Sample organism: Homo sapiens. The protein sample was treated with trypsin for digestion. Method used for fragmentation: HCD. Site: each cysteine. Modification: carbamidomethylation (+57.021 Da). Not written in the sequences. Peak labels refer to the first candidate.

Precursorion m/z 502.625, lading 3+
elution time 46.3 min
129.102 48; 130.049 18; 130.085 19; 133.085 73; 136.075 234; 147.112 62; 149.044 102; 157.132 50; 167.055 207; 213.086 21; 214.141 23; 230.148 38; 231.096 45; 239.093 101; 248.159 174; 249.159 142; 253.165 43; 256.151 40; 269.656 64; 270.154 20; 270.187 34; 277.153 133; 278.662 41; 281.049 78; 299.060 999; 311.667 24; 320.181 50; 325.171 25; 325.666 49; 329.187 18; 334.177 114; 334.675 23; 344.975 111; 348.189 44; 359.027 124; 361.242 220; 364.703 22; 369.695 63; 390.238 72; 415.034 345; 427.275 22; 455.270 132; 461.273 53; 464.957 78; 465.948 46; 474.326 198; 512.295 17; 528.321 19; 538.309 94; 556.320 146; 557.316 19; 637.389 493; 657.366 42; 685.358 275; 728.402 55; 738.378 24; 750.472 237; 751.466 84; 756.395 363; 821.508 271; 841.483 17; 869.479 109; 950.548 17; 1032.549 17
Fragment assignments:
y1-H2O 129.102
y1-NH3 130.085
imm(Y) 136.075
y1 147.112
internal TE-H2O 213.086
y2-H2O 230.148
internal TE 231.096
y2 248.159
internal LY-CO 249.159
b2-NH3 253.165
b5-H2O^2+ 269.656
b2 270.187
internal LY 277.153
b5^2+ 278.662
b6-H2O^2+ 334.177
internal ALY 348.189
y3 361.242
b7-H2O^2+ 369.695
internal LYI 390.238
a4 427.275
b4 455.270
internal ALYI 461.273
y4 474.326
a5 528.321
b5-H2O 538.309
b5 556.320
y5 637.389
a6 657.366
b6 685.358
a7 728.402
b7-H2O 738.378
y6 750.472
b7 756.395
y7 821.508
a8 841.483
b8 869.479
y8 950.548
b9 1032.549
Hits: {"LRGQTEALYILTK": "high, 99%"}
Modifications: none
Elemental formula: C68H116N18O20
Theoretical neutral mass: 1504.8613 Da
Matched intensity: 60%
Backbone bonds with an ion: 10 of 12
Residues whose order the peaks leave open: L1-R2, G3-Q4